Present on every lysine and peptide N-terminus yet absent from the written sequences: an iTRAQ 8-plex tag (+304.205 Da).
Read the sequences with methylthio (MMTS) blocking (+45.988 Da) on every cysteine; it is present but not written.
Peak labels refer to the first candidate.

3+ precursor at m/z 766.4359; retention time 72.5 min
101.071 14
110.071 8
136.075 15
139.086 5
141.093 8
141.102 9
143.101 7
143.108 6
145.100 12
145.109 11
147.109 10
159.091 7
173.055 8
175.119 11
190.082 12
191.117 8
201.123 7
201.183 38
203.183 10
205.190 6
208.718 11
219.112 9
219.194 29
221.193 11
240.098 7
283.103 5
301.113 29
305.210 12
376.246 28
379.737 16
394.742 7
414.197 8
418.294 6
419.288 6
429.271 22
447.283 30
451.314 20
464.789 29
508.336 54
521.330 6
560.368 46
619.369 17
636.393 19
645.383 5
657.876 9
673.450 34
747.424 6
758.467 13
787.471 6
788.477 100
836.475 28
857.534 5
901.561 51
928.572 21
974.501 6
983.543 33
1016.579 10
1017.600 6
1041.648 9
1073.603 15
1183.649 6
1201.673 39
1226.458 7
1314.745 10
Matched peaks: 451.314 [y1] | 508.336 [y2] | 636.393 [y3] | 836.475 [y5] | 983.543 [y6] | 376.246 [b1] | 447.283 [b2] | 560.368 [b3] | 673.450 [b4] | 788.477 [b5] | 901.561 [b6] | 1016.579 [b7] | 1073.603 [b8] | 1201.673 [b9] | 1314.745 [b10] | 619.369 [y3-NH3] | 747.424 [y4-H2O] | 429.271 [b2-H2O] | 1183.649 [b9-H2O] | 419.288 [a2] | 173.055 [int. N(deam)G] | 191.117 [int. FA-CO] | 219.112 [int. FA] | 301.113 [int. N(deam)GQ] | 414.197 [int. IN(deam)GQ] | 101.071 [Q immonium] | 305.210 [cleaved tag]
Plausible peptides:
#1 AALLDIN(deam)GQIFAEQGK (50%)
#2 AAILDIN(deam)GQIFAEQGK (50%)
These differ only by I and L, which have the same mass.
Observed mass: 2296.286 Da

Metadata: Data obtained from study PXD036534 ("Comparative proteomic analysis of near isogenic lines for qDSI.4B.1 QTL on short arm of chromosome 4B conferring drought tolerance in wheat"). Sampled organism(s): Triticum aestivum. Experimental condition: strain: near-isogenic line pair qDSI.4B.1-8; material: flag leaf; time: 7 days after anthesis; fraction: 8. Peptides were produced with trypsin as the protease. Spectrometer: Q Exactive HF.